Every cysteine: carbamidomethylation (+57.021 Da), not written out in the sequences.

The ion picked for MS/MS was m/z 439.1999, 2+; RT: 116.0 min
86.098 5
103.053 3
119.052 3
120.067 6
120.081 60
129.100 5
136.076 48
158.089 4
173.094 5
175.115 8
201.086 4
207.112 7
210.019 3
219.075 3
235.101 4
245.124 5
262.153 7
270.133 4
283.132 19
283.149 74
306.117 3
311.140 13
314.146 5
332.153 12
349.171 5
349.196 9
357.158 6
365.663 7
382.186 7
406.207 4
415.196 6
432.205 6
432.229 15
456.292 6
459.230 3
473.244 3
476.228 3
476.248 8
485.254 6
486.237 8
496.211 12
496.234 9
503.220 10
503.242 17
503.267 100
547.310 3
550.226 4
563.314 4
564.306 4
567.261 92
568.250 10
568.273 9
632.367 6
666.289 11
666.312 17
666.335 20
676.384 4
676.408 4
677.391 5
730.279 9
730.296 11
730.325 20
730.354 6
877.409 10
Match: FYAM[Oxidation]SSR
Chance of being right: 0.99
Modifications: oxidation on M4
Precursor mass error: +6.0 ppm
Bonds covered: 6 of 6
Measured neutral mass: 876.385 Da
Residues whose order the peaks leave open: none
Annotation:
y5-CH4SO	503.27
y5	567.26
a2	283.15
F immonium	120.08
Y immonium	136.08
y6	730.33
y4-CH4SO	432.23
b2	311.14
y4	496.21
y3-NH3	332.15
y5 isotope	568.27
y1	175.12
y2	262.15
y6++	365.66
b3	382.19
y6-NH3++	357.16
y3	349.17
y2-NH3	245.12
y5-NH3	550.23
y1-NH3	158.09
internal-AM[Oxidation]S	306.12

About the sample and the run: Material from Xenopus laevis was analysed. Proteome analysis of blastocoel fluid from Xenopus laevis embryos to identify secreted proteins, using sensitive nanoLC-MS/MS with miniaturized spray columns. Proteins were subjected to digestion with trypsin.